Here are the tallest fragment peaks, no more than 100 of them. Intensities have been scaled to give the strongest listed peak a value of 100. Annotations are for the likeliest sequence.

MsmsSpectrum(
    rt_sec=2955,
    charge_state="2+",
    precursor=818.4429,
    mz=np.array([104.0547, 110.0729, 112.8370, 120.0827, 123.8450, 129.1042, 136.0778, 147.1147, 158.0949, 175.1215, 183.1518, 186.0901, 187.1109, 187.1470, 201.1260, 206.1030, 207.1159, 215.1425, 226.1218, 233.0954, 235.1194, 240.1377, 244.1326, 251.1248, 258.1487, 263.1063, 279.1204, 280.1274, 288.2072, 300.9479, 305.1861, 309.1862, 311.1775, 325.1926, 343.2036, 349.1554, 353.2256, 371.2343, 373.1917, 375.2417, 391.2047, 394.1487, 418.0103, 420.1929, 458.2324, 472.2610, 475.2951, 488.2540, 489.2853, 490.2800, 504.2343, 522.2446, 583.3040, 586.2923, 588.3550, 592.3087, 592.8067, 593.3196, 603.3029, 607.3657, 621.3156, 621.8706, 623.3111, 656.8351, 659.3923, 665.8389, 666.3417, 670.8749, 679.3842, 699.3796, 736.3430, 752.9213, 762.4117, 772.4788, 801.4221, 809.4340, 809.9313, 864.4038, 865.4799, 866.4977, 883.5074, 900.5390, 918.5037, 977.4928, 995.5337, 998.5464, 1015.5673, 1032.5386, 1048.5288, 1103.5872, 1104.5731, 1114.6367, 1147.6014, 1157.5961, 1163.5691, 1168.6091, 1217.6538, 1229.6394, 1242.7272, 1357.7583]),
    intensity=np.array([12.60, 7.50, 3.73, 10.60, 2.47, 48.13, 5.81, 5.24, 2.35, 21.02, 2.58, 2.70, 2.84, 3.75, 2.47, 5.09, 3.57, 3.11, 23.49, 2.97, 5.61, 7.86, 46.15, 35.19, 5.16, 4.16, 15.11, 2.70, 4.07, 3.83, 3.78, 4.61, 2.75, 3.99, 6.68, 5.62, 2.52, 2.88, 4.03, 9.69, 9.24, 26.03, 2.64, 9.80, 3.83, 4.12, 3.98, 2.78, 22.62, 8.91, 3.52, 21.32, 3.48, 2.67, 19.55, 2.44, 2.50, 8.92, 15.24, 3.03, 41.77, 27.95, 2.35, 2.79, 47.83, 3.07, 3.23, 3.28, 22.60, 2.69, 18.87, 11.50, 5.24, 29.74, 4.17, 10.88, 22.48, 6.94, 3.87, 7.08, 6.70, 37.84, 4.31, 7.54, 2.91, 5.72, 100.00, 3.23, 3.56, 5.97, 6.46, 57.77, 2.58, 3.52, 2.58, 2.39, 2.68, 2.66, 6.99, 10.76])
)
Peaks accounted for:
175.1215 → y(1)
288.2072 → y(2)
375.2417 → y(3)
489.2853 → y(4)
588.3550 → y(5)
659.3923 → y(6)
772.4788 → y(7)
900.5390 → y(8)
1015.5673 → y(9)
1114.6367 → y(10)
1242.7272 → y(11)
621.8706 → y(11) 2+
1357.7583 → y(12)
679.3842 → y(12) 2+
752.9213 → y(13) 2+
279.1204 → b(2)
394.1487 → b(3)
522.2446 → b(4)
621.3156 → b(5)
736.3430 → b(6)
864.4038 → b(7)
977.4928 → b(8)
1048.5288 → b(9)
1147.6014 → b(10)
158.0949 → y(1)-NH3
472.2610 → y(4)-NH3
883.5074 → y(8)-NH3
998.5464 → y(9)-NH3
670.8749 → y(12)-NH3 2+
504.2343 → b(4)-H2O
603.3029 → b(5)-H2O
665.8389 → b(12)-H2O 2+
251.1248 → a(2)
593.3196 → a(5)
809.4340 → prec-H2O 2+
809.9313 → prec-NH3 2+
201.1260 → int. SI
244.1326 → int. DK
263.1063 → int. FD
343.2036 → int. DKV
391.2047 → int. FDK
458.2324 → int. DKVD
104.0547 → imm. M
120.0827 → imm. F
666.3417 → b(12)-H2O 2+ iso1
Possible identities:
1. MFDKVDQLAVNSIR 99%
Mods: none
Share of listed intensity explained: 74%
Bond coverage: 13 of 13
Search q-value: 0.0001
Source protein: Transketolase (tkt, A0A1D2K664)
Position in protein: 1-14
Measured neutral mass: 1634.871 Da
Stretches of unproven order: none

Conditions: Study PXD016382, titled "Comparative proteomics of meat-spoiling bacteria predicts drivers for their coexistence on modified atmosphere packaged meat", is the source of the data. Sample conditions: material: bacterial cells; medium: meat simulation medium; time: exponential growth phase. The sample was digested using trypsin. Acquisition: HCD on Q Exactive HF-X.